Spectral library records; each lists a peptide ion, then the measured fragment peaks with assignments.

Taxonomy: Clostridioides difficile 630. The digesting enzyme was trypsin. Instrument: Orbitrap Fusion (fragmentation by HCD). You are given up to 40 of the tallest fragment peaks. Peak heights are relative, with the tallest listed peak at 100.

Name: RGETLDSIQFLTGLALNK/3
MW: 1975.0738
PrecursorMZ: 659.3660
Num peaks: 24
157.133 5
173.425 14
173.443 100
185.128 6
188.773 5
215.220 5
261.156 6 y2
352.054 6
374.243 6 y3
557.307 6 b5
615.378 14 y6
619.360 10
672.330 14 b6
673.349 6
716.431 13 y7
741.350 10 b7-18
759.364 24 b7
818.430 5
839.876 6
844.447 7 a8
872.443 13 b8
915.255 6
1000.513 9 b9
1490.549 6
Confidence in the match: 99%